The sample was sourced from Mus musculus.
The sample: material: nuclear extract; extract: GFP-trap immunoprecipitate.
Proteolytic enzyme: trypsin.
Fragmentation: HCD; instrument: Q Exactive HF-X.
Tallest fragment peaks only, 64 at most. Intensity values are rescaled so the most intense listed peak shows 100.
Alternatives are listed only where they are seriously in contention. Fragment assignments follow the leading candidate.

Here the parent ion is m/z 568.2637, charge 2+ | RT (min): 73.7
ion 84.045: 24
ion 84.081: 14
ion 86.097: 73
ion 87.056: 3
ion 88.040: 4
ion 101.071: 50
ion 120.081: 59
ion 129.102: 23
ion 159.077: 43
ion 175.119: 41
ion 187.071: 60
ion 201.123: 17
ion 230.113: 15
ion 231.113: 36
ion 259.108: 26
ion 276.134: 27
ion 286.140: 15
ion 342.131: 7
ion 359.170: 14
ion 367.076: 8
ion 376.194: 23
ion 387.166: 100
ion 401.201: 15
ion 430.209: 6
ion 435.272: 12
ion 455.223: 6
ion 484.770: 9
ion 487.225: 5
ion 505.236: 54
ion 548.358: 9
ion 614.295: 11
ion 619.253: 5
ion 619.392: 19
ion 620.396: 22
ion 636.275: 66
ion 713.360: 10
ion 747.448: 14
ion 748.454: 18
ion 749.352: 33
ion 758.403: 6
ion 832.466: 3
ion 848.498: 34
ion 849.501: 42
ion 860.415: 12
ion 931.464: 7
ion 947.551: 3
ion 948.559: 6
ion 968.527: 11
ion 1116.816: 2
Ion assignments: 175.119 y_1 | 376.194 y_3 | 505.236 y_4 | 636.275 y_5 | 259.108 b_2 | 387.166 b_3 | 487.225 y_4-H2O | 619.253 y_5-NH3 | 430.209 y_7-H2O++ | 84.045 a_1 | 231.113 a_2 | 359.170 a_3 | 276.134 int(FQ) | 86.097 Imm-L/I | 87.056 Imm-N | 101.071 Imm-Q | 120.081 Imm-F
Leading candidate: [Gln->pyro-Glu]-QFQLMENSR
Probability: 0.99
PTMs: cyclisation to pyroglutamate on the N-terminus | Chemical formula: C48H74N14O16S | Monoisotopic mass: 1134.5128 Da | Precursor error: +0.0 ppm | Matched intensity: 55% | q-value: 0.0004 | Taxon: Mus musculus | Measured neutral mass: 1134.513 Da
Probable co-eluting peptide: DAVTQALFLR, 2+, precursor 567.32. Ions: 187.071 b_2 | 286.140 b_3 | 435.272 y_3 | 548.358 y_4 | 619.392 y_5 | 747.448 y_6 | 848.498 y_7